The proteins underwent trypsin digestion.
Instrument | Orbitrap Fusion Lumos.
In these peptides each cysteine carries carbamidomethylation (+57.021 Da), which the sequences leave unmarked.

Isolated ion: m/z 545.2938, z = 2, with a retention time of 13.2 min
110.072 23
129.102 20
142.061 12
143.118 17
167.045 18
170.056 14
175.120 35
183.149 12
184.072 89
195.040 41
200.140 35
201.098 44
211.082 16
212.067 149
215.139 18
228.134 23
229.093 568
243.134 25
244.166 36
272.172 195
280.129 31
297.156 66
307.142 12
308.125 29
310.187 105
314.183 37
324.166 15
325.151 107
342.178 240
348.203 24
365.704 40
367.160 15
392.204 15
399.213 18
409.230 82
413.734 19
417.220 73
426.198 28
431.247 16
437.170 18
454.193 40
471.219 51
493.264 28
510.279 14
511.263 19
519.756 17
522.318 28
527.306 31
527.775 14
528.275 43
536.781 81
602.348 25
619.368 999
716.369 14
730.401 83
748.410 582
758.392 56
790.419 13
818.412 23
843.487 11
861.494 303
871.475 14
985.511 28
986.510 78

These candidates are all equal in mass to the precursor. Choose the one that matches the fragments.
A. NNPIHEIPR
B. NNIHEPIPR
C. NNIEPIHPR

Candidate C, NNIEPIHPR.

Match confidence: 0.99
Identified fragments:
619.368	y5
748.410	y6
229.093	b2
861.494	y7
342.178	b3
272.172	y2
212.067	b2-NH3
325.151	b3-NH3
310.187	y5²⁺
730.401	y6-H2O
409.230	y3
536.781	p-NH3²⁺
471.219	b4
201.098	a2
365.704	y6-H2O²⁺
454.193	b4-NH3
314.183	a3
200.140	internal-NI-CO
175.120	y1
522.318	y4
243.134	internal-IE
348.203	internal-PIH
228.134	internal-NI
110.072	imm. H
818.412	b7
215.139	internal-IE-CO
431.247	y7²⁺
211.082	b2-H2O
392.204	y3-NH3
324.166	b3-H2O
790.419	a7
843.487	y7-H2O